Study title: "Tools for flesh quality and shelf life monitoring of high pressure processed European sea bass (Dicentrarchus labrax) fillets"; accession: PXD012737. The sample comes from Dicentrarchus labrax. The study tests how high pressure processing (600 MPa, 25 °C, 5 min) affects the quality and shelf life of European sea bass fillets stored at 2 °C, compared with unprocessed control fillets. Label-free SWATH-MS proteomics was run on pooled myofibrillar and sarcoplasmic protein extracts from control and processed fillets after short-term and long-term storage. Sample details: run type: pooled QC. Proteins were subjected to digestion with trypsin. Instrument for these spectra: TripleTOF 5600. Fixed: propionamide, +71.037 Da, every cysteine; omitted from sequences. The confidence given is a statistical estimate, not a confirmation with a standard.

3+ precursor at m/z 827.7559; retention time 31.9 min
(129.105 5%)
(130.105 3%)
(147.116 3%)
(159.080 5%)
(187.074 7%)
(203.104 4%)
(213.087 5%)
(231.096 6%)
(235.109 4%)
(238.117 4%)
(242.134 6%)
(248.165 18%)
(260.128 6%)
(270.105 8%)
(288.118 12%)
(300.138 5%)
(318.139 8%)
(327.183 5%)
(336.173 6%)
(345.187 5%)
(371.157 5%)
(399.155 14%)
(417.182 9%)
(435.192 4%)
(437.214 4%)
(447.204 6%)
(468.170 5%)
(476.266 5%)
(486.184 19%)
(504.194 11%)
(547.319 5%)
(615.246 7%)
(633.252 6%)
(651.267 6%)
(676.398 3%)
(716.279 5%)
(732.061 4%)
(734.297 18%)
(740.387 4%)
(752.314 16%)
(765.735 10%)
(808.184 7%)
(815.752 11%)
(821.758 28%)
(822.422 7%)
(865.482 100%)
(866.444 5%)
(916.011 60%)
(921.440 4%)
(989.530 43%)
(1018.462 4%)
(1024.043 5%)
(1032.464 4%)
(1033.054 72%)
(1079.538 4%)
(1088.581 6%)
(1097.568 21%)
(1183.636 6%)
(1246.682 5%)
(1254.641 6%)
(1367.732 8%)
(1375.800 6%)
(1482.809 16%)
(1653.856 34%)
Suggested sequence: DATESFTPGTVEYRPVAIALDTK [90%]
Precursor error: +1.0 ppm; Explained intensity: 68%; Observed mass: 2480.246 Da
Fragment annotation: 129.105 [y1-H2O] | 187.074 [b2] | 235.109 [internal-SF] | 248.165 [y2] | 260.128 [a3] | 270.105 [b3-H2O] | 288.118 [b3] | 399.155 [b4-H2O] | 476.266 [y4] | 486.184 [b5-H2O] | 504.194 [b5] | 547.319 [y5] | 633.252 [b6-H2O] | 651.267 [b6] | 734.297 [b7-H2O] | 752.314 [b7] | 765.735 [y21+++] | 821.758 [precursor-H2O+++] | 865.482 [y16++] | 916.011 [y17++] | 989.530 [y18++] | 1024.043 [y19-H2O++] | 1033.054 [y19++] | 1088.581 [y20-H2O++] | 1097.568 [y20++] | 1183.636 [y22++]